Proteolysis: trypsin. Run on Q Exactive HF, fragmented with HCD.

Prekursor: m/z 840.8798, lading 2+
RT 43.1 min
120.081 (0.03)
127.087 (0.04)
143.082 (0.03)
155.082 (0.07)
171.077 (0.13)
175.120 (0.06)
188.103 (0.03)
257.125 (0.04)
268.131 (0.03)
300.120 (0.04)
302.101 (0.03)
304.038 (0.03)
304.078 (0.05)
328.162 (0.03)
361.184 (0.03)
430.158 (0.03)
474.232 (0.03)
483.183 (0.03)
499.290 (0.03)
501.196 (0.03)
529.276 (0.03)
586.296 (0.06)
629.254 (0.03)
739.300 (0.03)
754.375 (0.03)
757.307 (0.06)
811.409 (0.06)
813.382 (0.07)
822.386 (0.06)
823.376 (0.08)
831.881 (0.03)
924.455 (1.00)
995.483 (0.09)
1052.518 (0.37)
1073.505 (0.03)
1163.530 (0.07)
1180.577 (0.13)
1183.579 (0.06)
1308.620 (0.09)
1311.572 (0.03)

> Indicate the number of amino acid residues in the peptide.
Its length is 19 residues.

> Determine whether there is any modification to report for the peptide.
Yes: oxidation on P10.

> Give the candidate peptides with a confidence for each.
DGEAGAQGAP(ox)GPAGPAGER
Confidence: probable, 90%

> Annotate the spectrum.
y1 +R: 175.120
y3 +GE: 361.184
y5 +PA: 529.276
y6 +G: 586.296
y8 +PA: 754.375
y9 +G: 811.409
y10 +P(ox): 924.455
y11 +A: 995.483
y12 +G: 1052.518
y13 +Q: 1180.577
y15 +GA: 1308.620
b3 +DGE: 302.101
b5 +AG: 430.158
b6 +A: 501.196
b7 +Q: 629.254
b9 +GA: 757.307
b6-H2O: 483.183
b9-H2O: 739.300
prec-H2O++: 831.881
GP-CO internal: 127.087
P(ox)G-CO internal: 143.082
GP internal: 155.082
P(ox)G internal: 171.077
GAQ internal: 257.125
P(ox)GP internal: 268.131
AGAQ internal: 328.162

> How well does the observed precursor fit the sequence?
Theory gives m/z 840.8822; the error is then -2.9 ppm.

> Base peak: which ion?
Peak at m/z 924.455, assigned y10: the last 10 residues (PGPAGPAGER), charge 1+.

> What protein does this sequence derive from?
Collagen alpha-1(I) chain (Col1a1, P11087), residues 602 to 620.